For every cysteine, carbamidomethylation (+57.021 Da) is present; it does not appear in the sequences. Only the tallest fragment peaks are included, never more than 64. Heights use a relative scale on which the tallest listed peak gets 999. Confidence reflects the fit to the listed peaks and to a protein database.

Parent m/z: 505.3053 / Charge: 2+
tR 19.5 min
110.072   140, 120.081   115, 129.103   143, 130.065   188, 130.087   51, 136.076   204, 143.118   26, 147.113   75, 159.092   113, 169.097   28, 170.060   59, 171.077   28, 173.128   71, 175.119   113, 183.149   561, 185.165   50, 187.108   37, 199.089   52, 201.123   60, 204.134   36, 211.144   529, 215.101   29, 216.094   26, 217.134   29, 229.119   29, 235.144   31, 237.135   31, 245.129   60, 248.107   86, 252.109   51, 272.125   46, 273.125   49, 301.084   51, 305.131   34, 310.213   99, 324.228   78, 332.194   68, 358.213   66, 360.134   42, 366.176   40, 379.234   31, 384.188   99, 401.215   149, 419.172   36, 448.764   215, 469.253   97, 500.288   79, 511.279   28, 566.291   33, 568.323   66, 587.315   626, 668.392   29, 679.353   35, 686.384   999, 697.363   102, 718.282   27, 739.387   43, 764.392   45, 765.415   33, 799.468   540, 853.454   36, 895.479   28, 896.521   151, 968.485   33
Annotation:
- y1 +R, 175.119
- y3 +PE, 401.215
- y4 +V, 500.288
- y5 +S, 587.315
- y6 +V, 686.384
- y7 +I, 799.468
- y8 +P, 896.521
- y8++, 448.764
- b2 +LP, 211.144
- b3 +I, 324.228
- y3-NH3, 384.188
- a2, 183.149
- VS-H2O internal, 169.097
- VS internal, 187.108
- PIV internal, 310.213
ID: LPIVSVPER (confident, 99%)
Formula: C46H80N12O13
Calculated monoisotopic mass: 1008.5968 Da
Precursor error: -0.7 ppm
Cleavages seen: 7 of 8
Stretches of unproven order: P7-E8

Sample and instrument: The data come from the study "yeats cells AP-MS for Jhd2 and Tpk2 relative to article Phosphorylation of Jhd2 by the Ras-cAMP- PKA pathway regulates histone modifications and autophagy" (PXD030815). The sample was prepared from Saccharomyces cerevisiae. The sample: material: affinity-purified protein complexes from cell lysate; medium: YPD rich medium; time: grown to OD600 1.0; extract: anti-FLAG or IgG bead affinity purification, on-bead trypsin digest. The protease here was trypsin. Precursors were fragmented using HCD; instrument: Q Exactive HF.